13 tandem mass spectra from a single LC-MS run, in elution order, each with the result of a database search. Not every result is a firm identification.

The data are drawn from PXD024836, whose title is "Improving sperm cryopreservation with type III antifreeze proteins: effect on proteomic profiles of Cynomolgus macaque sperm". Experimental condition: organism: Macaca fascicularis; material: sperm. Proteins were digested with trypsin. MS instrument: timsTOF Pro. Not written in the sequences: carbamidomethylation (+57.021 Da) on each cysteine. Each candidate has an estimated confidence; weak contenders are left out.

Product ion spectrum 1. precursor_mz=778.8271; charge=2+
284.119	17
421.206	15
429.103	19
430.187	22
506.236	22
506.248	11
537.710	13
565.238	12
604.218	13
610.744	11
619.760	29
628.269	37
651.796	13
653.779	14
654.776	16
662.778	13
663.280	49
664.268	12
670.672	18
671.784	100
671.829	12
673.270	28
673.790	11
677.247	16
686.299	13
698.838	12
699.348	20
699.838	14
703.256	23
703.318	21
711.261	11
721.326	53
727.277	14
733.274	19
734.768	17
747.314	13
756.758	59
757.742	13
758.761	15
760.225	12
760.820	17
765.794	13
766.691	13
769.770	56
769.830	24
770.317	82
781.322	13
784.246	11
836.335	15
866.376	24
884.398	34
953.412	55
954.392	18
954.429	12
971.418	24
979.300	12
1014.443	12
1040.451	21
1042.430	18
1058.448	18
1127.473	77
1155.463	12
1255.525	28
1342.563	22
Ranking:
- DVSQS(-h2o)SSYSQTEEK 35%
- DVSQSSS(-h2o)YSQTEEK 25%
- DVSQSSSYS(-h2o)QTEEK 10%
- DVSQSS(-h2o)SYSQTEEK 10%
Ions assigned (first sequence):
506.248	y4
721.326	y6
884.398	y7
971.418	y8
1058.448	y9
1127.473	y10
1255.525	y11
628.269	y11++
1342.563	y12
671.784	y12++
430.187	b4
673.270	b7
836.335	b8
703.318	y6-H2O
866.376	y7-H2O
953.412	y8-H2O
954.392	y8-NH3
1040.451	y9-H2O
619.760	y11-NH3++
662.778	y12-H2O++
663.280	y12-NH3++
284.119	b3-H2O
769.830	prec-H2O++
770.317	prec-NH3++

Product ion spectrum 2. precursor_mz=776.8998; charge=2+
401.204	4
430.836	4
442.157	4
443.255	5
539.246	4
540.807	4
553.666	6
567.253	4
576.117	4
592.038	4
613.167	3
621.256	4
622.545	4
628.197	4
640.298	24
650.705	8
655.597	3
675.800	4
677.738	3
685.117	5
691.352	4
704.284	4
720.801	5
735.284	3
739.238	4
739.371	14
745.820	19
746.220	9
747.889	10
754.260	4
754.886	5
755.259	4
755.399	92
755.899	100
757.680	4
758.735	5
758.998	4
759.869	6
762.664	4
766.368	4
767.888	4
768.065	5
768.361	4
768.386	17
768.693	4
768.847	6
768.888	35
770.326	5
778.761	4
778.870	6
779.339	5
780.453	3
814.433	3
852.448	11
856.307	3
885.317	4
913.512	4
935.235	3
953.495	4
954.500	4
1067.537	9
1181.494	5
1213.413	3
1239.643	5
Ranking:
- K(carb)GEKNTIVTSYNR 90%
Formula: C65H109N21O23
Theoretical neutral mass: 1551.8005 Da
Error: -10.0 ppm
Explained intensity: 17%
Residues the ladder does not order: G2-K4, S10-R13
Ions assigned:
539.246	y4
640.298	y5
739.371	y6
852.448	y7
953.495	y8
1067.537	y9
691.352	y12++
814.433	b7
767.888	prec-H2O++
768.386	prec-NH3++
954.500	y8 isotope

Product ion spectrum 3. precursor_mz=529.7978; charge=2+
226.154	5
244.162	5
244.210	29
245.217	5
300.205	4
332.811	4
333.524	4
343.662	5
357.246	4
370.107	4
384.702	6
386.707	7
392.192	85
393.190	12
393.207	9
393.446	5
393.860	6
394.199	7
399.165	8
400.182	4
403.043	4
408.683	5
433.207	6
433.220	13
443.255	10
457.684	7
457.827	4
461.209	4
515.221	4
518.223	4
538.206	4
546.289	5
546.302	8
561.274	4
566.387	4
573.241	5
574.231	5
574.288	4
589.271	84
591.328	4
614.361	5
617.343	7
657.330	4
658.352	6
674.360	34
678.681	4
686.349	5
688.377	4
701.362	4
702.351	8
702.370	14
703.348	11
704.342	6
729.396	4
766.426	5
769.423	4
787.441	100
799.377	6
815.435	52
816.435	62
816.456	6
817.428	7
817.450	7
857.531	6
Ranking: no reliable match

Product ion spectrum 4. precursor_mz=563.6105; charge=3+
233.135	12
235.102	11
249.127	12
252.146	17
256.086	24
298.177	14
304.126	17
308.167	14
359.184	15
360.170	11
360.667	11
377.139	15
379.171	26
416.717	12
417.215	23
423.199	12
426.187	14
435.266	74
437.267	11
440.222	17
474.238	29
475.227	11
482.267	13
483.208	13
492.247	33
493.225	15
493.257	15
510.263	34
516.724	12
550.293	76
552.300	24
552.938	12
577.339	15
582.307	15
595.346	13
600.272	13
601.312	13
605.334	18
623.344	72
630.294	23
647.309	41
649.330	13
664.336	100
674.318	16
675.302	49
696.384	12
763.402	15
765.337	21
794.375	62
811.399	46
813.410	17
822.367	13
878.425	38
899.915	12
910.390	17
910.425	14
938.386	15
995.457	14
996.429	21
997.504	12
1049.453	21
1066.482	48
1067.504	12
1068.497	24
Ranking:
- LHGTTLAS(-h2o)DFNDFIR 60%
- LHGTTLASD(-h2o)FNDFIR 30%
Ions assigned (first sequence):
435.266	y3
550.293	y4
664.336	y5
811.399	y6
1066.482	y9
308.167	b3
510.263	b5
623.344	b6
763.402	b8
878.425	b9
647.309	y5-NH3
794.375	y6-NH3
1049.453	y9-NH3
233.135	b2-H2O
492.247	b5-H2O
605.334	b6-H2O
482.267	a5
595.346	a6
377.139	int(DFN)

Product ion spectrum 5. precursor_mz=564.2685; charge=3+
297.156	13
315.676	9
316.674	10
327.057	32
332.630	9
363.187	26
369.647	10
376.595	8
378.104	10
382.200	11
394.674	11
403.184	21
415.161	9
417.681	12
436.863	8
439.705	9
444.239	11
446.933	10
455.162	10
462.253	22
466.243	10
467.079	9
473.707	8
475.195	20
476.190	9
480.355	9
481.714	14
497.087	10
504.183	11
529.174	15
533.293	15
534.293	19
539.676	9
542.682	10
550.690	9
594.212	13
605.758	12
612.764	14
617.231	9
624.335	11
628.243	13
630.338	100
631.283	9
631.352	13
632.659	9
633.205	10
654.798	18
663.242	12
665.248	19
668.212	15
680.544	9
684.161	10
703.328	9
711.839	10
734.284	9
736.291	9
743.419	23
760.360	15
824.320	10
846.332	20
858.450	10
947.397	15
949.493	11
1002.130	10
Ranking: none found

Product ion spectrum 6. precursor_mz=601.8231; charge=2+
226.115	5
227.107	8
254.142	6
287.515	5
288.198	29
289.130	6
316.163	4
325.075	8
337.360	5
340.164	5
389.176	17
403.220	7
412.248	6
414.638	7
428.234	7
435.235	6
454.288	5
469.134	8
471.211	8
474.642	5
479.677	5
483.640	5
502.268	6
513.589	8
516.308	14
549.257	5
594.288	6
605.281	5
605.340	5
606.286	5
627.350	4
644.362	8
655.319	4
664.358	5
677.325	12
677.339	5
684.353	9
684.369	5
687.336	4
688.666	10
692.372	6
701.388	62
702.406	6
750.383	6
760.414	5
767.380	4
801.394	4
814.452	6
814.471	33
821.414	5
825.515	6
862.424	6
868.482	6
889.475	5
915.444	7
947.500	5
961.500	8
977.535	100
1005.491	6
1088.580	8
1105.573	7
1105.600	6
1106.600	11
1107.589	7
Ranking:
- PQYLGQLDIR 99%
Formula: C54H87N15O16
Theoretical neutral mass: 1201.6455 Da
Error: -11.5 ppm
Explained intensity: 53%
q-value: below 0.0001
Residues the ladder does not order: I9-R10
Ions assigned:
288.198	y2
403.220	y3
516.308	y4
644.362	y5
701.388	y6
814.471	y7
977.535	y8
1105.600	y9
226.115	b2
389.176	b3
502.268	b4
687.336	b6
915.444	b8
627.350	y5-NH3
684.369	y6-NH3
1088.580	y9-NH3
412.248	int(LGQL)

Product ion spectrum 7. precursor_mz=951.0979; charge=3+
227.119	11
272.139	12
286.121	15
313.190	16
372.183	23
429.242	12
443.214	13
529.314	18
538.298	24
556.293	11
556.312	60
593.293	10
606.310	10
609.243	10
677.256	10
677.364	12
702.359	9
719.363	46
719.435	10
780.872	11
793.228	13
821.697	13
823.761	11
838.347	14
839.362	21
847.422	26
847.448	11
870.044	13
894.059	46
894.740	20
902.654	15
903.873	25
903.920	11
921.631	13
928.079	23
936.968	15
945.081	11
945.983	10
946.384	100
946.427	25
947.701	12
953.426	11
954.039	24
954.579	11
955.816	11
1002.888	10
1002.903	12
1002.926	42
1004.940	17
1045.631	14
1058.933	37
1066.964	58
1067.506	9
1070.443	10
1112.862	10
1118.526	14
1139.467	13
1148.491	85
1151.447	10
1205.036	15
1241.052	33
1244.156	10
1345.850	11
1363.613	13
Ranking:
- ATAQALYQLSEDADNCITMHEN(deam)GAVK 65%
- ATAQALYQLSEDADN(deam)CITMHENGAVK 15%
Ions assigned (first sequence):
838.347	y15++
946.384	y17++
1002.926	y18++
1066.964	y19++
1148.491	y20++
1205.036	y21++
372.183	b4
443.214	b5
556.312	b6
719.363	b7
847.422	b8
1139.467	y20-H2O++
538.298	b6-H2O
945.081	prec-H2O+++

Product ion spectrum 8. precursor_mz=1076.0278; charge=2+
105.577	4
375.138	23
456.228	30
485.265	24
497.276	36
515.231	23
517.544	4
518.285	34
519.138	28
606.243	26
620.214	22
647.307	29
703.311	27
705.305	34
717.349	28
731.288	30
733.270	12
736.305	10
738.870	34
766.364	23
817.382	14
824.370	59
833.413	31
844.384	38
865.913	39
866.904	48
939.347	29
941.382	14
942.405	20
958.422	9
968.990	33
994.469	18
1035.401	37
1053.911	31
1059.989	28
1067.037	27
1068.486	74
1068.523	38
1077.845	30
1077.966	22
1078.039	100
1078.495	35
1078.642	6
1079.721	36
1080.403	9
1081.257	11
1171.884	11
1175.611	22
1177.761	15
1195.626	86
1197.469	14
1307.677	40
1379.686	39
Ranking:
- VDCQDLLNPNLLAGIHCAK 65%
Ions assigned:
515.231	y4
1307.677	y12
968.990	y17++
375.138	b3
731.288	b6
844.384	b7
958.422	b8
941.382	b8-NH3
994.469	b18-NH3++
1067.037	prec-H2O++

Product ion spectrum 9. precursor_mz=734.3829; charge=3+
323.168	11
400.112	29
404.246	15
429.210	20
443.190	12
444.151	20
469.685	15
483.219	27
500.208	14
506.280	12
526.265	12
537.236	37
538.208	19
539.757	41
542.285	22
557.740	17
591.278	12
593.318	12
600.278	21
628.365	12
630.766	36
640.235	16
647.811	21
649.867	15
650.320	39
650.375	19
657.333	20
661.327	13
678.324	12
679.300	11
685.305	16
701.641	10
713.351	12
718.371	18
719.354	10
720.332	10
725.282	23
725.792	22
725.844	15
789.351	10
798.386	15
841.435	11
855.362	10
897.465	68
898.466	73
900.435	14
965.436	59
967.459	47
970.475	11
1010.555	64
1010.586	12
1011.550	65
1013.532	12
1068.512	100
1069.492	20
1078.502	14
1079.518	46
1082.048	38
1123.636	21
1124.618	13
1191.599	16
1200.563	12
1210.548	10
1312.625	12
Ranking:
- GHLDNISNNLLIGAINIE(-h2o)NGK 35%
Ions assigned:
429.210	y4
542.285	y5
897.465	y9
1010.555	y10
1123.636	y11
537.236	b5
650.320	b6
965.436	b9
483.219	b9++
1078.502	b10
539.757	b10++
1191.599	b11
720.332	b7-NH3
898.466	y9 isotope
1011.550	y10 isotope

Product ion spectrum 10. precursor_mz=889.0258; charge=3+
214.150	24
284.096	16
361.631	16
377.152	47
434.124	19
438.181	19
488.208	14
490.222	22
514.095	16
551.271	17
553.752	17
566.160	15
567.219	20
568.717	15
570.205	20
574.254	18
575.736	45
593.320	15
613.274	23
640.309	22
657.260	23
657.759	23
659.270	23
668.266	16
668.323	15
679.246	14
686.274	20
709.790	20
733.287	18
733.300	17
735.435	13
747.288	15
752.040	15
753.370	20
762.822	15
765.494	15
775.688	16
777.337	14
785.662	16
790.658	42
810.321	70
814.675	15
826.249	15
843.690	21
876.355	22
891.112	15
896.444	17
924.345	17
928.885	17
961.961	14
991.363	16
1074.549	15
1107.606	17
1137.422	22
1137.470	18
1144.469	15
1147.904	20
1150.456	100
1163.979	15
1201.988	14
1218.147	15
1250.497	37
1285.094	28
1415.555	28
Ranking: no peptide assigned

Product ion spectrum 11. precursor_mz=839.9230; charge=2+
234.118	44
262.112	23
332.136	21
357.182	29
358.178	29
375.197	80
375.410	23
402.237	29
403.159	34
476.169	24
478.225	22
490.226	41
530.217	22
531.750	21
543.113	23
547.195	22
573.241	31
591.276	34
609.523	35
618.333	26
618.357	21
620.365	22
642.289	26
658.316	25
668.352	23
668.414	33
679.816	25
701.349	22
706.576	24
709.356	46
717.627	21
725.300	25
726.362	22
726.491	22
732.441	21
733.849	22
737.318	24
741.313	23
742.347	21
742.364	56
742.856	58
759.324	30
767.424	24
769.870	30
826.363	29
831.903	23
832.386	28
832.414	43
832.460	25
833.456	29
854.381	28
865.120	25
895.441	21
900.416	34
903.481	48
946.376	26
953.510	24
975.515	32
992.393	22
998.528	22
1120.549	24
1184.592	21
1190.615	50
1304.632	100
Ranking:
- NFIN(deam)TNAADVIMGVAK 65%
Ions assigned:
618.357	y6
832.460	y8
903.481	y9
1304.632	y13
709.356	y14++
262.112	b2
375.197	b3
490.226	b4
591.276	b5
357.182	b3-H2O
358.178	b3-NH3
759.324	b7-NH3
234.118	a2

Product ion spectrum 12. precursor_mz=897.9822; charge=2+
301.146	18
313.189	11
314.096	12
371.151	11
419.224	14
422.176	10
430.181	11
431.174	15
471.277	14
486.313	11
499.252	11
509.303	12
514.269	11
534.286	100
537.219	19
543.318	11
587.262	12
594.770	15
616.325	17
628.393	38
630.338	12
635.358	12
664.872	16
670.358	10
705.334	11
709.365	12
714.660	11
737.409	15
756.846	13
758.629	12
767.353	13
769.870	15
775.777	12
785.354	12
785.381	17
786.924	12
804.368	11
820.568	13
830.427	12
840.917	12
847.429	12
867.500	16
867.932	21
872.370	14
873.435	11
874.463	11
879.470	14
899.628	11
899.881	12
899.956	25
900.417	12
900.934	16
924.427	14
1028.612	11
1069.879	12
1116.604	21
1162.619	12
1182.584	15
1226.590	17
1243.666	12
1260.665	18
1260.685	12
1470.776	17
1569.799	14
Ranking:
- SQDVLHSWTIPTLGLK 25%
Ions assigned:
628.393	y6
1028.612	y9
767.353	b7
314.096	b3-NH3

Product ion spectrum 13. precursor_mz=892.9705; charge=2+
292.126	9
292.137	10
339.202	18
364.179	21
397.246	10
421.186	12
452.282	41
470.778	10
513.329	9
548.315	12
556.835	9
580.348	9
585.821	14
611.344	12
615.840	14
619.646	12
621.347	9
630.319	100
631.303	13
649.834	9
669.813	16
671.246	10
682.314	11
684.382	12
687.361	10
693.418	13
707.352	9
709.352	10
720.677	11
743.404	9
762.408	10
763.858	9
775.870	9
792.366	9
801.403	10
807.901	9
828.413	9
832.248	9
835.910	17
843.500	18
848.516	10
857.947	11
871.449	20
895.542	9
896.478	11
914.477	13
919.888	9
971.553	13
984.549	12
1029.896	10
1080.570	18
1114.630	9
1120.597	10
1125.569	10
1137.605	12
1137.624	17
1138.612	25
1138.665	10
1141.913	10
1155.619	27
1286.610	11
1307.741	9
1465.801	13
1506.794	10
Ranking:
- TLSLSGNQLGALPLQLC 90%
Formula: C77H133N21O25S
Theoretical neutral mass: 1783.9502 Da
Error: -13.3 ppm
Explained intensity: 36%
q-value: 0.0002
Residues the ladder does not order: T1-Q8, G10-A11, P13-Q15, L16-C17
Ions assigned:
292.137	y2
630.319	y5
743.404	y6
871.449	y8
984.549	y9
801.403	b8
914.477	b9
1155.619	b12
1465.801	y14-H2O
397.246	b4-H2O
896.478	b9-H2O
1137.624	b12-H2O
1138.612	b12-NH3
452.282	int(LPLQ)